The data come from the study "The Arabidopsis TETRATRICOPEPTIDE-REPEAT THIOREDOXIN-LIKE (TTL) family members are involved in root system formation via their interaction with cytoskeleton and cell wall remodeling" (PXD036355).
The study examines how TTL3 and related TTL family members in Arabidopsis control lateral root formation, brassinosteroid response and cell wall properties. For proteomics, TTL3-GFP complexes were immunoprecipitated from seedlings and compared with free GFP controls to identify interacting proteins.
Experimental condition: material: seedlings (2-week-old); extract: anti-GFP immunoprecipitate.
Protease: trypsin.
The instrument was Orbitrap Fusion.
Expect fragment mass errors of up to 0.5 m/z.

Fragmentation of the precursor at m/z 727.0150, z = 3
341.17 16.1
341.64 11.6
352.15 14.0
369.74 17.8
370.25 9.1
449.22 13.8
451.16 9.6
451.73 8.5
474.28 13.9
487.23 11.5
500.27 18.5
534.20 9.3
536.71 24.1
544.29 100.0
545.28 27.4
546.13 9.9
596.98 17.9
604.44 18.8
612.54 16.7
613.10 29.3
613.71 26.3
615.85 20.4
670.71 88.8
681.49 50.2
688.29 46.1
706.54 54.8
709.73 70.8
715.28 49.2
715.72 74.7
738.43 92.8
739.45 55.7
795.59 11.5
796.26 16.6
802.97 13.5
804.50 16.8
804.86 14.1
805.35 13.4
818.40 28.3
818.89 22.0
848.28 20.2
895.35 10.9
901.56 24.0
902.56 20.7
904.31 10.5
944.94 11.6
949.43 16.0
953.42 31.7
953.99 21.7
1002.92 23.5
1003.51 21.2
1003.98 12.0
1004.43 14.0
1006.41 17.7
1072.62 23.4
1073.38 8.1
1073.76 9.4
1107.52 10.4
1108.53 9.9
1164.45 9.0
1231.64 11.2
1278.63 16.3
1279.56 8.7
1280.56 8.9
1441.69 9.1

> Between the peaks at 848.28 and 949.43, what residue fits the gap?
The residue mass of threonine (T) is 101.05, which matches the gap of 101.15.

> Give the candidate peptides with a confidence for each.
{"SRTETLC[Carbamidomethyl]TGTGNYGHGNVVR": 0.99}

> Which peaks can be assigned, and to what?
| m/z | ion |
|---|---|
| 341.17 | y6++ |
| 369.74 | y7++ |
| 474.28 | b4+ |
| 487.23 | y4+ |
| 536.71 | y10++ |
| 544.29 | y5+ |
| 545.28 | y5+ iso1 |
| 612.54 | y17+++ |
| 615.85 | y12++ |
| 681.49 | y6+ |
| 688.29 | b6+ |
| 738.43 | y7+ |
| 739.45 | y7+ iso1 |
| 802.97 | y15++ |
| 818.40 | b15++ |
| 848.28 | b7+ |
| 901.56 | y8+ |
| 904.31 | b17++ |
| 949.43 | b8+ |
| 953.42 | b18++ |
| 1002.92 | b19++ |
| 1006.41 | b9+ |
| 1072.62 | y10+ |
| 1107.52 | b10+ |
| 1164.45 | b11+ |
| 1278.63 | b12+ |
| 1279.56 | b12+ iso1 |
| 1441.69 | b13+ |

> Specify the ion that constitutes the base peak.
The ion y5+ gives the peak at m/z 544.29; it corresponds to the last 5 residues (GNVVR), charge 1+.